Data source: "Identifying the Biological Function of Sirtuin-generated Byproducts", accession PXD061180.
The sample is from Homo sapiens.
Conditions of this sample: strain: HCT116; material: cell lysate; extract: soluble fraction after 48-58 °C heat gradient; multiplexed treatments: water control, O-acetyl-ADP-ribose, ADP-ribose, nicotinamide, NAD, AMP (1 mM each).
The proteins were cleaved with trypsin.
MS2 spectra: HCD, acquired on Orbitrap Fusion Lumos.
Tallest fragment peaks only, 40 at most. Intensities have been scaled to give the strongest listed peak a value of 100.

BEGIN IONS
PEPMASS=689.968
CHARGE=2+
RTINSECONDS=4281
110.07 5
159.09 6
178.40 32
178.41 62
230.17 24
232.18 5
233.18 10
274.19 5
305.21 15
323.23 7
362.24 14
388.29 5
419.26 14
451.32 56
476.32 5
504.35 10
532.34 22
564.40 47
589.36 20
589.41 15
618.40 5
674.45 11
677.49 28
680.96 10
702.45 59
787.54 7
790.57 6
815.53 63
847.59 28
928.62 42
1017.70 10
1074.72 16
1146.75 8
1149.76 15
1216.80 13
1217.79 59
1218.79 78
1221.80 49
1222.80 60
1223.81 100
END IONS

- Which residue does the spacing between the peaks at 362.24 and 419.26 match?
  The gap equals 57.02 and corresponds to glycine (G), which has a residue mass of 57.02.

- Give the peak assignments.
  {"305.21": "tag ion", "362.24": "b1+", "419.26": "b2+", "451.32": "y1+", "504.35": "a3+", "532.34": "b3+", "564.40": "y2+", "589.36": "b4+", "674.45": "a5+", "677.49": "y3+", "680.96": "precursor-H2O++", "702.45": "b5+", "787.54": "a6+", "790.57": "y4+", "815.53": "b6+", "847.59": "y5+", "928.62": "b7+", "1017.70": "y7+"}

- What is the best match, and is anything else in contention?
  [TMTpro]-GGLGLILK[TMTpro] (confidence 99%)

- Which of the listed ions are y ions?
  y1, y2, y3, y4, y5 and y7.

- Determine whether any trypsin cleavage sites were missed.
  Missed sites: 0.